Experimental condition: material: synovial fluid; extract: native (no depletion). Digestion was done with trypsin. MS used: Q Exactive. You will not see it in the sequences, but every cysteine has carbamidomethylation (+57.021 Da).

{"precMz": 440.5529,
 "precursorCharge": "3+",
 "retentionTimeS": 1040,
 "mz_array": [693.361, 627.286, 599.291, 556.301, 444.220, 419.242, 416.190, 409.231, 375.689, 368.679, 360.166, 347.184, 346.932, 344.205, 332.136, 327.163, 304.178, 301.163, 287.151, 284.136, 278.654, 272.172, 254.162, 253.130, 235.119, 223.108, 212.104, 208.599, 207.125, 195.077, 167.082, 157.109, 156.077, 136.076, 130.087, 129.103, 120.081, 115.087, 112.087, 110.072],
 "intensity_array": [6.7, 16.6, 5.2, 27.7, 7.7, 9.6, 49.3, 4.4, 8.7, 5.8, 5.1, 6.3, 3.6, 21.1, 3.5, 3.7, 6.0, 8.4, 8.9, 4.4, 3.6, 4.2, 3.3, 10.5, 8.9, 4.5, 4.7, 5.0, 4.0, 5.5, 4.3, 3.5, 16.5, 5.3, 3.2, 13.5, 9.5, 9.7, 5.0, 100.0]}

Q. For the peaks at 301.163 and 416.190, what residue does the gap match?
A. A gap of 115.027 fits aspartate (D), residue mass 115.027.

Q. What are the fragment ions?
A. 156.08 -> y1 +H | 253.13 -> y2 +P | 409.23 -> y3 +R | 556.30 -> y4 +F | 278.65 -> y4^2+ | 693.36 -> y5 +H | 347.18 -> y5^2+ | 301.16 -> b3 +SGR | 416.19 -> b4 +D | 208.60 -> b4^2+ | 627.29 -> b6 +PN | 235.12 -> y2-H2O | 444.22 -> y7-NH3^2+ | 284.14 -> b3-NH3 | 599.29 -> a6 | 212.10 -> internal PN | 254.16 -> internal RP | 304.18 -> internal FR | 110.07 -> imm. H | 112.09 -> imm. R-NH3 | 120.08 -> imm. F

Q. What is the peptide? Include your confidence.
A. SGRDPNHFRPH, 0.99

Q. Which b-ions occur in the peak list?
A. b3, b4 and b6.

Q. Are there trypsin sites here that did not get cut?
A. The sequence shows 1: after R3.

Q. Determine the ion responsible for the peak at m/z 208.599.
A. The m/z 208.599 peak is b4^2+, meaning the first 4 residues (SGRD), charge 2+.